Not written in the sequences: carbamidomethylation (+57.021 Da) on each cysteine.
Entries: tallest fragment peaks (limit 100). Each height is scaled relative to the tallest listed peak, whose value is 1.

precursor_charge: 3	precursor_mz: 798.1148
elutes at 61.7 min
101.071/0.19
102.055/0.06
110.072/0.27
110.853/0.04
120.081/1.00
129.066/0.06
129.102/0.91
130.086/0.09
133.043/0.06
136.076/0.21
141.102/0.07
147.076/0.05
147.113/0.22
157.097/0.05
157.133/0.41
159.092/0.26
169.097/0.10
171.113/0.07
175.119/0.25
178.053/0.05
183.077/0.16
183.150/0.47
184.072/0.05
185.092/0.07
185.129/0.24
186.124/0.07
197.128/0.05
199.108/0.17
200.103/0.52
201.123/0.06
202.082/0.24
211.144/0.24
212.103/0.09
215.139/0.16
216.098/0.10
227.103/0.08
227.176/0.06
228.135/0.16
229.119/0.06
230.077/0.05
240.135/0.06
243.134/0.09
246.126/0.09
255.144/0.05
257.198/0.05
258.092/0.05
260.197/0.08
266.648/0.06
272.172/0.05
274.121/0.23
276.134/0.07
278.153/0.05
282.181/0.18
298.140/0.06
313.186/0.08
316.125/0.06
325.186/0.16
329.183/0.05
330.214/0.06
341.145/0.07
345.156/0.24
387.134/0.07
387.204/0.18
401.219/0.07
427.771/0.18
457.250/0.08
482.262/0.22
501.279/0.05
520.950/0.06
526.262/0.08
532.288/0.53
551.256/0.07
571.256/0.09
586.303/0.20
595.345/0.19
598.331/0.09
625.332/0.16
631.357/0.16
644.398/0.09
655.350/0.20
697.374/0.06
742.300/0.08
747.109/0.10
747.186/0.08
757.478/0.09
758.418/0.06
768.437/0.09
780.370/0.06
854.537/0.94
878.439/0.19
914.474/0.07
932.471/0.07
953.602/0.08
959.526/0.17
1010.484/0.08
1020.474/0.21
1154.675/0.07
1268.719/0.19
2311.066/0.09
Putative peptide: AQLCILTNPINSNVPLAAEILK 99%
Error: +1.3 ppm; Share of listed intensity explained: 37%; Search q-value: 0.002; Order not fixed by the main ion series: A1-Q2, C4-I5, L6-N8, P9-I10, S12-N13, A17-I20
Fragment matches:
| m/z | ion |
|---|---|
| 147.113 | y1 |
| 260.197 | y2 |
| 644.398 | y6 |
| 757.478 | y7 |
| 854.537 | y8 |
| 427.771 | y8 2+ |
| 953.602 | y9 |
| 1154.675 | y11 |
| 1268.719 | y12 |
| 200.103 | b2 |
| 313.186 | b3 |
| 586.303 | b5 |
| 914.474 | b8 |
| 129.102 | y1-H2O |
| 130.086 | y1-NH3 |
| 183.077 | b2-NH3 |
| 282.181 | int PLA |
| 316.125 | int NSN |
| 325.186 | int NPI |
| 329.183 | int LTN |
| 387.204 | int LCI |
| 482.262 | int PLAAE |
| 526.262 | int PINSN |
| 595.345 | int PLAAEI |
| 625.332 | int PINSNV |
| 101.071 | immonium Q |
| 102.055 | immonium E |
| 133.043 | immonium C(cam) |

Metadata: The origin of the sample is Macrostomum lignano. Conditions of this sample: strain: DV1; material: tail tissue; extract: deglycosylated. Proteins were subjected to digestion with trypsin. Instrument used: Q Exactive. Fragmentation used: HCD.